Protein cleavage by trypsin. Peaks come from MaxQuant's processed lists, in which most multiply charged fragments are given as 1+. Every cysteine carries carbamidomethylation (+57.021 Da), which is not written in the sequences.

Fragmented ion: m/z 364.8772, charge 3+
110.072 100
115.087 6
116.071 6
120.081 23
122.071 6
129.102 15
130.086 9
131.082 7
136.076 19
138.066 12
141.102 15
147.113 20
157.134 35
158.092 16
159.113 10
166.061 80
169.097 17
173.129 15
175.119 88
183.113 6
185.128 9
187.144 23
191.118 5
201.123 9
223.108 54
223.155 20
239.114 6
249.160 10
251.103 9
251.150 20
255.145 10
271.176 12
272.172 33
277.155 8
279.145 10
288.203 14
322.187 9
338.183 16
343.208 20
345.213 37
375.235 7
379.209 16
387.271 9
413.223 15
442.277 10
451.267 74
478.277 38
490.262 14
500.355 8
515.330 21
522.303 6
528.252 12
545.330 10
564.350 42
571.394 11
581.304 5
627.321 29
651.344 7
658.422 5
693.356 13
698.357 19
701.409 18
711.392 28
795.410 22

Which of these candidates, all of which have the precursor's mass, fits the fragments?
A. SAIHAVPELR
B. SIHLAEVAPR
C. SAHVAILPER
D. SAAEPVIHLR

Answer: B, SIHLAEVAPR.

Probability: 0.99
Identified fragments:
175.119	y1
272.172	y2
343.208	y3
442.277	y4
201.123	b2
338.183	b3
451.267	b4
522.303	b5
651.344	b6
158.092	y1-NH3
255.145	y2-NH3
277.155	y5-H2O^2
183.113	b2-H2O
173.129	a2
322.187	int(HLA)
110.072	H immonium